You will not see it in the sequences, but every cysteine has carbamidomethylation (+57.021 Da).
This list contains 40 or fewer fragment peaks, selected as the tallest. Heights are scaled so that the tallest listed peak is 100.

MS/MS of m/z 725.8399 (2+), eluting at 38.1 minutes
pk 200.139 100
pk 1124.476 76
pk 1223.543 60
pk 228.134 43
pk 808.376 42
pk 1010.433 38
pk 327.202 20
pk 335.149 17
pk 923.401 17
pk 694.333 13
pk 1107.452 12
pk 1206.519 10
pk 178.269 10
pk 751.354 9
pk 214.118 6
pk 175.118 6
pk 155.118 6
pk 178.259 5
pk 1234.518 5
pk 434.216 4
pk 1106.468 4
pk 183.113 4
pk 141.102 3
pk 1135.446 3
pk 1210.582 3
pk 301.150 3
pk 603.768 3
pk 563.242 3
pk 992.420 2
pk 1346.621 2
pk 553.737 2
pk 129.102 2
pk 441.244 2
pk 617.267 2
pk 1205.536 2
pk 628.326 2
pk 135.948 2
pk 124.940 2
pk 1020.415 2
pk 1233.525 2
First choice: NIVNSDGGPYVCR (very high, 99%)
Monoisotopic mass: 1449.6671 Da; Precursor mass error: -1.3 ppm; Matched intensity: 90%; From protein: Neural cell adhesion molecule 2 (NCAM2, A0A096NAB5); Precursor neutral mass: 1449.665 Da; Stretches of unproven order: N1-I2, P9-Y10
Interpreted peaks:
y1 175.12
a2 200.14
int(VN) 214.12
b2 228.13
int(VNS) 301.15
b3 327.20
y2 335.15
y3 434.22
b4 441.24
y10-18^2+ 553.74
y11-17^2+ 603.77
y5 694.33
y6 751.35
y7 808.38
y8 923.40
y9-18 992.42
y9 1010.43
y10-18 1106.47
y10-17 1107.45
y10 1124.48
y11-18 1205.54
y11-17 1206.52
y11 1223.54

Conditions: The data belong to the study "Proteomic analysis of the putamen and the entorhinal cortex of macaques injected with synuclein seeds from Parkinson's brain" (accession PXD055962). Recorded for this sample: organism: Papio (baboon). Proteolysis was carried out with trypsin. Measured on Orbitrap Fusion Lumos (HCD).